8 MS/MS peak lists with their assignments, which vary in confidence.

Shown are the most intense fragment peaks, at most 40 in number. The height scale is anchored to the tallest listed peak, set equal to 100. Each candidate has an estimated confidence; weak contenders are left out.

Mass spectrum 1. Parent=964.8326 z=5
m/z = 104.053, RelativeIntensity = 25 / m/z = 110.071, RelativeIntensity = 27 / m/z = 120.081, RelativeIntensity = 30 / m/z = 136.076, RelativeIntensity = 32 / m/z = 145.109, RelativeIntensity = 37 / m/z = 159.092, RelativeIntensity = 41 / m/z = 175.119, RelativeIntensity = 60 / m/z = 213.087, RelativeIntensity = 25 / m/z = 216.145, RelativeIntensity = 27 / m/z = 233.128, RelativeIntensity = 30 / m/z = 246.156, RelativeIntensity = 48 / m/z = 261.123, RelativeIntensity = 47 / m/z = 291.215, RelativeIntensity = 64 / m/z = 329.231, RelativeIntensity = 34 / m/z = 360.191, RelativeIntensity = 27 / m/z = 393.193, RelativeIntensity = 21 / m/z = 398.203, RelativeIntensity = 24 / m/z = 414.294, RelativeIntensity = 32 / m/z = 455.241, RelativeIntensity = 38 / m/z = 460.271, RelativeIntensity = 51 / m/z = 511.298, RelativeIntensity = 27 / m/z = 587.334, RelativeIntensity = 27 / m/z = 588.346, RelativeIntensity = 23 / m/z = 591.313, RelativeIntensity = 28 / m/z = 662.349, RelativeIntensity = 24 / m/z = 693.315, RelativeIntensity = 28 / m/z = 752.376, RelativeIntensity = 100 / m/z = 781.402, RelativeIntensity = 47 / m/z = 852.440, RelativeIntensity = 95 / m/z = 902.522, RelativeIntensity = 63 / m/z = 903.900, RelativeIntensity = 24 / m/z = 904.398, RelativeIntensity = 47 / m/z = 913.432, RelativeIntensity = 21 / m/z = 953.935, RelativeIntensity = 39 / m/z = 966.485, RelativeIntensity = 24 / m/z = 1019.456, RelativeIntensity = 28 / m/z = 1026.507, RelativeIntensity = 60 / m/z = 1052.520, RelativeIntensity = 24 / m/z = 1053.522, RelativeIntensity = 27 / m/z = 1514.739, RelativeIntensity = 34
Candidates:
* [iTRAQ4plex]-TNSC[Carbamidomethyl]C[Carbamidomethyl]STNTSQEAHK[iTRAQ4plex]DISYLYRFNWNHC[Carbamidomethyl]GTMTSEC[Carbamidomethyl]K[iTRAQ4plex] (40%)
* [iTRAQ4plex]-GSSVIHC[Carbamidomethyl]EANGEWFPSIPTC[Carbamidomethyl]EPN[Deamidated]GC[Carbamidomethyl]TNIPDISYASWEGYK[iTRAQ4plex] selected as M+1 (15%)
Neutral mass: 4819.127 Da
Ion assignments under the best match: 291.22: y1, 904.40: y20(3+), 246.16: b1, 588.35: internal K[iTRAQ4plex]DIS, 104.05: Imm-M, 110.07: Imm-H, 120.08: Imm-F, 136.08: Imm-Y, 159.09: Imm-W, 145.11: cleaved tag

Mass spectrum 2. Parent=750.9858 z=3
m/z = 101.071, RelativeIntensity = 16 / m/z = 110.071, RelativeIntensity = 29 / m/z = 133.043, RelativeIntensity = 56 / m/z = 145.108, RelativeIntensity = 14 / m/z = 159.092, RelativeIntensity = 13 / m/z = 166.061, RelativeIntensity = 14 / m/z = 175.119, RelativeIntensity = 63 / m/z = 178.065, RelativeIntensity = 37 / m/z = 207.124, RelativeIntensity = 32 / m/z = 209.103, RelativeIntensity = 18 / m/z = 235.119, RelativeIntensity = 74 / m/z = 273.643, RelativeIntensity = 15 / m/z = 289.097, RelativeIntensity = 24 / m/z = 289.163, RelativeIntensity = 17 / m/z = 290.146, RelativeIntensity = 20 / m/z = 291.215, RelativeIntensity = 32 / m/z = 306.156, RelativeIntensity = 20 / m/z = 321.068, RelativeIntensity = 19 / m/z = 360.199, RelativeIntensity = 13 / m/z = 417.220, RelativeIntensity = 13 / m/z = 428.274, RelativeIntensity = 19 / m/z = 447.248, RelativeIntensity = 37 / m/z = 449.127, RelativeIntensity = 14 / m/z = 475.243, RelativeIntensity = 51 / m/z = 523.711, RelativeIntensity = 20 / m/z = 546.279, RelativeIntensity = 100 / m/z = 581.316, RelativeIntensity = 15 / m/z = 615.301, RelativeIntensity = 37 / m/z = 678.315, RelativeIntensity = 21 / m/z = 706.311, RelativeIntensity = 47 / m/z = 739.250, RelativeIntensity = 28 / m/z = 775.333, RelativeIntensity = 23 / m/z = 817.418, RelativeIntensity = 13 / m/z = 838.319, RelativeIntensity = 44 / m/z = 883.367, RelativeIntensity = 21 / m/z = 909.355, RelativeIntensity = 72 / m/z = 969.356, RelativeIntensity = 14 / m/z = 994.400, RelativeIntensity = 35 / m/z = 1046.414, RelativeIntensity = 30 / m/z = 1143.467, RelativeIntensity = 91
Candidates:
* [iTRAQ4plex]-GSWAC[Carbamidomethyl]C[Carbamidomethyl]QLPHAVC[Carbamidomethyl]C[Carbamidomethyl]EDR selected as M+1 (99%)
Neutral mass: 2249.936 Da (M+1 peak)
Ion assignments: 175.12: y1, 290.15: y2, 739.25: y5, 838.32: y6, 909.36: y7, 1046.41: y8, 523.71: y8(2+), 1143.47: y9, 289.16: b2, 475.24: b3, 546.28: b4, 706.31: b5, 994.40: b7, 447.25: a3, 678.32: a5, 207.12: internal PH-CO, 209.10: internal HA, 235.12: internal PH, 289.10: internal C[Carbamidomethyl]Q, 306.16: internal PHA, 321.07: internal C[Carbamidomethyl]C[Carbamidomethyl], 449.13: internal C[Carbamidomethyl]C[Carbamidomethyl]Q, 101.07: Imm-Q, 110.07: Imm-H, 133.04: Imm-C(cam), 159.09: Imm-W, 145.11: cleaved tag

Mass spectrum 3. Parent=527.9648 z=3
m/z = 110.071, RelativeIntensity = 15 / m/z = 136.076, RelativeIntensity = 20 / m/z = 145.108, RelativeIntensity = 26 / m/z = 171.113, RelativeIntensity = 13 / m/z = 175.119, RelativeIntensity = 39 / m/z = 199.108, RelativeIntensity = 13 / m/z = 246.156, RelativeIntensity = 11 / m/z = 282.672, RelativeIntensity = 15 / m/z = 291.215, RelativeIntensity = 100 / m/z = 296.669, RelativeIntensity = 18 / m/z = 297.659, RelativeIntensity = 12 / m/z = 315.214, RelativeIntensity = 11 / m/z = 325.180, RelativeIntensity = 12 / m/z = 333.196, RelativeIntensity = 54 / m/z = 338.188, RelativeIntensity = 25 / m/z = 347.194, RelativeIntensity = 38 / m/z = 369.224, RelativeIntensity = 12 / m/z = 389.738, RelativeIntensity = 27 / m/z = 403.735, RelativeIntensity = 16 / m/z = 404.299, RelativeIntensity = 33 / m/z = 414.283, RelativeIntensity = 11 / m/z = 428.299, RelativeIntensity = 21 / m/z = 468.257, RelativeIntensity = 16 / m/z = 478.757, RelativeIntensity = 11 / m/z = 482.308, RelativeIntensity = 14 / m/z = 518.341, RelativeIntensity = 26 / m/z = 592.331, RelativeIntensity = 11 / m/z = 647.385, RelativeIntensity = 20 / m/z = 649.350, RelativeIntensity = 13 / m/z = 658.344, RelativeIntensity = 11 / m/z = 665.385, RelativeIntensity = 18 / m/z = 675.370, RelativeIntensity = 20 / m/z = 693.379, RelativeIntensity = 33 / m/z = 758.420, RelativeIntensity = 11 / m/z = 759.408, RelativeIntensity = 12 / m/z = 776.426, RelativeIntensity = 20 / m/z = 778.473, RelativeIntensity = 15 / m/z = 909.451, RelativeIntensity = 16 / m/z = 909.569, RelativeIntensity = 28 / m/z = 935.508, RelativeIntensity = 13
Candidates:
* [iTRAQ4plex]-RYQTIEENIK[iTRAQ4plex] (99%)
Neutral mass: 1580.873 Da; Termini: one end was not made by the enzyme
Ion assignments: 291.22: y1, 404.30: y2, 518.34: y3, 647.39: y4, 776.43: y5, 592.33: b3, 296.67: b3(2+), 693.38: b4, 347.19: b4(2+), 403.74: b5(2+), 935.51: b6, 468.26: b6(2+), 758.42: y5-H2O, 675.37: b4-H2O, 338.19: b4-H2O(2+), 665.39: a4, 136.08: Imm-Y, 145.11: cleaved tag

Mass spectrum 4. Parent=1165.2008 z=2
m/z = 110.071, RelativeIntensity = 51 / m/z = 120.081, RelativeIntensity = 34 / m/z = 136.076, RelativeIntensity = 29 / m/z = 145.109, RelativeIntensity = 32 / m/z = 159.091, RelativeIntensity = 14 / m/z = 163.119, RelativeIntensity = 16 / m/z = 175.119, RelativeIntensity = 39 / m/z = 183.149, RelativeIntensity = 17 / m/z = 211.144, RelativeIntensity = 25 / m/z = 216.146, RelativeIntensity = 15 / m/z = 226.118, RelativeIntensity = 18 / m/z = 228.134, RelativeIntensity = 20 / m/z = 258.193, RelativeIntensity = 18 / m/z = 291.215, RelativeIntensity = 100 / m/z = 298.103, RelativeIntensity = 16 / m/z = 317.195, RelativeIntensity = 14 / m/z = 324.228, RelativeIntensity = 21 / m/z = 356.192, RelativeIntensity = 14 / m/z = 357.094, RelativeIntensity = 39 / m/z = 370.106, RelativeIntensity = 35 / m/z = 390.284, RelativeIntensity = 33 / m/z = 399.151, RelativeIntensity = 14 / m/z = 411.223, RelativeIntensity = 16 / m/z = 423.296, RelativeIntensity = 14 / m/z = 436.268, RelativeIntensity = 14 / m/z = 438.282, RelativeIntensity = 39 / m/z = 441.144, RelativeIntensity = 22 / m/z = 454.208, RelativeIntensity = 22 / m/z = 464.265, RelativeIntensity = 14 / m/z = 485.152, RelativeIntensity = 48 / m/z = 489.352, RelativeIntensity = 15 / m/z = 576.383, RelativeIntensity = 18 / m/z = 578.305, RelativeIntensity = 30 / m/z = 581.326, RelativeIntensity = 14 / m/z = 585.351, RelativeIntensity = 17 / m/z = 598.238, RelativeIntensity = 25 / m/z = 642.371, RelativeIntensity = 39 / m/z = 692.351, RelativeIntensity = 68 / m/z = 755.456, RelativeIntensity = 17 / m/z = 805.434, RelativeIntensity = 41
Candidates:
* [iTRAQ4plex]-ATFNNLPLLVQVQAVSVVK[iTRAQ4plex] selected as M+1 (99%)
Neutral mass: 2328.387 Da (M+1 peak)
Ion assignments: 291.22: y1, 390.28: y2, 489.35: y3, 576.38: y4, 216.15: b1, 317.20: b2, 464.27: b3, 578.31: b4, 692.35: b5, 805.43: b6, 436.27: a3, 324.23: internal LPL, 356.19: internal QVQ, 423.30: internal PLLV, 120.08: Imm-F, 145.11: cleaved tag

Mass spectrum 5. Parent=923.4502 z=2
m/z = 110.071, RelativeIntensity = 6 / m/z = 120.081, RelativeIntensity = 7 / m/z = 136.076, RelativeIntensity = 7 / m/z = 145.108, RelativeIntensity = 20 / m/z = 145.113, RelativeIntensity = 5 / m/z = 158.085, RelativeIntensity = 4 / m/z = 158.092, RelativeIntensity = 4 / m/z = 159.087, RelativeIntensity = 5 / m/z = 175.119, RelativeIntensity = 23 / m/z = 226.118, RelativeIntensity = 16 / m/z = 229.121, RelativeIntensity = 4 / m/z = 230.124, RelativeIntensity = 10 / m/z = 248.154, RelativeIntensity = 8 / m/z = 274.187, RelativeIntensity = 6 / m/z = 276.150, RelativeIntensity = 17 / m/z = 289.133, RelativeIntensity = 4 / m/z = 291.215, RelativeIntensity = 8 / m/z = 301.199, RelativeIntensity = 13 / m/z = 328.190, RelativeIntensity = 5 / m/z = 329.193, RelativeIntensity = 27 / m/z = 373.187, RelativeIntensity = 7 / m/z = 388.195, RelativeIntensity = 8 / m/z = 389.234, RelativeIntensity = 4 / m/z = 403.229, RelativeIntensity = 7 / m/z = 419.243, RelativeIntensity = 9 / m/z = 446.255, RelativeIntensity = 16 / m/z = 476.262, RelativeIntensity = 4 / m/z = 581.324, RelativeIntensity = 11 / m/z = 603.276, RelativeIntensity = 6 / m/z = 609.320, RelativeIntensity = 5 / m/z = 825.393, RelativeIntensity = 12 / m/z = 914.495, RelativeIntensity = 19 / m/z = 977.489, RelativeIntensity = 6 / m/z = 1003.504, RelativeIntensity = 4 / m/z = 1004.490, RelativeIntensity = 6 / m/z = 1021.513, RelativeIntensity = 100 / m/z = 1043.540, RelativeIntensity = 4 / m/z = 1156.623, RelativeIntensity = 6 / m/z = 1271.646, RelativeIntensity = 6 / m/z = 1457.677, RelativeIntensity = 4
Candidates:
* [iTRAQ4plex]-MLGYTDPQFTELMR (99%)
Neutral mass: 1844.886 Da; Termini: one end was not made by the enzyme
Ion assignments: 175.12: y1, 419.24: y3, 1021.51: y8, 1457.68: y12, 276.15: b1, 389.23: b2, 446.26: b3, 609.32: b4, 825.39: b6, 158.09: y1-NH3, 289.13: y2-NH3, 1003.50: y8-H2O, 1004.49: y8-NH3, 248.15: a1, 581.32: a4, 226.12: internal PQ, 373.19: internal PQF, 603.28: internal PQFTE, 120.08: Imm-F, 136.08: Imm-Y, 145.11: cleaved tag

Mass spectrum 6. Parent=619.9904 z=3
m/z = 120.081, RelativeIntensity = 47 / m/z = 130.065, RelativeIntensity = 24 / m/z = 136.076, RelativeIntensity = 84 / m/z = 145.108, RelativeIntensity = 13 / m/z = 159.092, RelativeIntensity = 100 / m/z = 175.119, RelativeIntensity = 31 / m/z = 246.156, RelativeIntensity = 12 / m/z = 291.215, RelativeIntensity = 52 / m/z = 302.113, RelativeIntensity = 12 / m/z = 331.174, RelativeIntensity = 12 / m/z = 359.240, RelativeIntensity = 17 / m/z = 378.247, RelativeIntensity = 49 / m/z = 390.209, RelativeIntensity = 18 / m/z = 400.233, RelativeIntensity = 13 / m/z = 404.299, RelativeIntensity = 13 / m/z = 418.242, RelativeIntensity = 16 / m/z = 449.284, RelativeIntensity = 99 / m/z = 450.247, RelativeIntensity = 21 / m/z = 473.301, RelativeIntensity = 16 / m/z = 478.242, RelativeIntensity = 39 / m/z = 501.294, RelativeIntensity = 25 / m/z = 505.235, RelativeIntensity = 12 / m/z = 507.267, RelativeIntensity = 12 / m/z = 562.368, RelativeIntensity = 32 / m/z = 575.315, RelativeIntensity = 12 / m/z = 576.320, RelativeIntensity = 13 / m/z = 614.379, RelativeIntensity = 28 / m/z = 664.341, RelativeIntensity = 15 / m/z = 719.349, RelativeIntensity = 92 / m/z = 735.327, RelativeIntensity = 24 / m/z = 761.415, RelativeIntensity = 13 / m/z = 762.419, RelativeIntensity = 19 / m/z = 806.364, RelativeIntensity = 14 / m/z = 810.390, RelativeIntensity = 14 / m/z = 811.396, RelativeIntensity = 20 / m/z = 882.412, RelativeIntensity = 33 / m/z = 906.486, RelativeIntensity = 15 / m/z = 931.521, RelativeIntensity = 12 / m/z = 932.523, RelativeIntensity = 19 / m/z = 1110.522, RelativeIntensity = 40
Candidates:
* [iTRAQ4plex]-TATWDYLDWIASK[iTRAQ4plex] (99%)
Neutral mass: 1856.949 Da; Termini: one end was not made by the enzyme
Ion assignments: 291.22: y1, 378.25: y2, 449.28: y3, 562.37: y4, 246.16: b1, 418.24: b3, 719.35: b5, 882.41: b6, 1110.52: b8, 400.23: b3-H2O, 302.11: internal WD, 136.08: Imm-Y, 159.09: Imm-W, 145.11: cleaved tag

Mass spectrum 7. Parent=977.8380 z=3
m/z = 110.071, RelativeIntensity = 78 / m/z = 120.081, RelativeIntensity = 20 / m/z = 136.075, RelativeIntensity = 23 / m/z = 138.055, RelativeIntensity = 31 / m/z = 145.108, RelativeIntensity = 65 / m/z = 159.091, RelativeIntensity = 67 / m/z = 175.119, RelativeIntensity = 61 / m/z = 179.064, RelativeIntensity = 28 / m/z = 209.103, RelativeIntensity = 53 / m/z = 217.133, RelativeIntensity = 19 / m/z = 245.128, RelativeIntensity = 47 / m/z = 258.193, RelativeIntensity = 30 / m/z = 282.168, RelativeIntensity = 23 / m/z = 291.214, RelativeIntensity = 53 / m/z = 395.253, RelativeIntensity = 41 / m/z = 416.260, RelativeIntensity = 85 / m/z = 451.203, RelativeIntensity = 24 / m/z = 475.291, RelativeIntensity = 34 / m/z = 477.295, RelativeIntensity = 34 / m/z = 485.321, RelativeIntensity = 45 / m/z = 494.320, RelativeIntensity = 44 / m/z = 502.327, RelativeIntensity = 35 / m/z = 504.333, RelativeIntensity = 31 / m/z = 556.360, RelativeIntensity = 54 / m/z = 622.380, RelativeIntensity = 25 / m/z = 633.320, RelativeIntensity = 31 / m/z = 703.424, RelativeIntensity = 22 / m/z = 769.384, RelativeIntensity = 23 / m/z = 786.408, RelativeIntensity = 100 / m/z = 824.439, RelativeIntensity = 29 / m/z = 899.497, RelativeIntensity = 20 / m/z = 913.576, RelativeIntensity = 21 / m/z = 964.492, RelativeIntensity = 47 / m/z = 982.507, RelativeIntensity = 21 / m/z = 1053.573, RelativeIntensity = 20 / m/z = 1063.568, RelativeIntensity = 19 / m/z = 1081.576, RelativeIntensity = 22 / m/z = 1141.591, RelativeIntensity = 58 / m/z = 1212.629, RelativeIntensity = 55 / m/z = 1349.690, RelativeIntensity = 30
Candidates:
* [iTRAQ4plex]-HLVQSDGTVPFWAHAGNAIPSADQIR (99%)
Neutral mass: 2930.492 Da; Termini: one end was not made by the enzyme
Ion assignments: 175.12: y1, 416.26: y3, 786.41: y7, 899.50: y8, 1141.59: y11, 1212.63: y12, 1349.69: y13, 282.17: b1, 395.25: b2, 494.32: b3, 622.38: b4, 824.44: b6, 982.51: b8, 1081.58: b9, 769.38: y7-NH3, 964.49: b8-H2O, 1063.57: b9-H2O, 1053.57: a9, 209.10: internal AH, 217.13: internal PF-CO, 245.13: internal PF, 110.07: Imm-H, 120.08: Imm-F, 159.09: Imm-W, 145.11: cleaved tag

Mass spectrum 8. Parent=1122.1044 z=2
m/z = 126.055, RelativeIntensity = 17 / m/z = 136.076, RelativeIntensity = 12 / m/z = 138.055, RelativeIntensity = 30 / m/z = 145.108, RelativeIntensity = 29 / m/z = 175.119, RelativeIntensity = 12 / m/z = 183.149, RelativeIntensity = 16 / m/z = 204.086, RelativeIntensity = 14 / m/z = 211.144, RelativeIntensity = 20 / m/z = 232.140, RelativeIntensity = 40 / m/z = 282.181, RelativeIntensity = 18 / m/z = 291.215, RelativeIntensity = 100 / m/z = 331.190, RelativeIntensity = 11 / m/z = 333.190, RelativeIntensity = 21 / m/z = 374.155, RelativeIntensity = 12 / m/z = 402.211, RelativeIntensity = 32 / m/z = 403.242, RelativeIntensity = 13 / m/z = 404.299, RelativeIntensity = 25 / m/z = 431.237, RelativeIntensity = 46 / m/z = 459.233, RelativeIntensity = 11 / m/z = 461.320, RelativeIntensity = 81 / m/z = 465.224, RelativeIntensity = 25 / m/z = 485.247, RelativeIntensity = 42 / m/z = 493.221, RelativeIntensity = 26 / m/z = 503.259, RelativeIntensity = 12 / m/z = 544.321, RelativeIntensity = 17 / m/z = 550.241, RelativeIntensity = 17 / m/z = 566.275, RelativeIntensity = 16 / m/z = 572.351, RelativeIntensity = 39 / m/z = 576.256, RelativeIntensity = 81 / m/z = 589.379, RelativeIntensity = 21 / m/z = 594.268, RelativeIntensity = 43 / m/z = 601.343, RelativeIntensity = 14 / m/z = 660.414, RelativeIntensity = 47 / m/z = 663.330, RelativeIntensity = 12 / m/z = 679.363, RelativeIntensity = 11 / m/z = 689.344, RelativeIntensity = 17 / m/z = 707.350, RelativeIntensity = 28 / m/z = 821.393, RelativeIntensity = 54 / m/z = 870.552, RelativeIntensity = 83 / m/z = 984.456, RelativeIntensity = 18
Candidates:
* [iTRAQ4plex]-STC[Carbamidomethyl]TINYSTSLPLAQGIK[iTRAQ4plex] selected as M+1 (99%)
Neutral mass: 2242.194 Da (M+1 peak)
Ion assignments: 291.22: y1, 404.30: y2, 461.32: y3, 589.38: y4, 660.41: y5, 870.55: y7, 232.14: b1, 333.19: b2, 493.22: b3, 594.27: b4, 707.35: b5, 821.39: b6, 984.46: b7, 572.35: y4-NH3, 576.26: b4-H2O, 689.34: b5-H2O, 465.22: a3, 566.28: a4, 183.15: internal LP-CO, 211.14: internal LP, 282.18: internal PLA, 136.08: Imm-Y, 145.11: cleaved tag

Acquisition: This sample is of Mus musculus origin. Recorded for this sample: material: sperm; itraq mix: Cmtm4 knockout and wild type. Proteolysis: trypsin. The measurements were made on Q Exactive.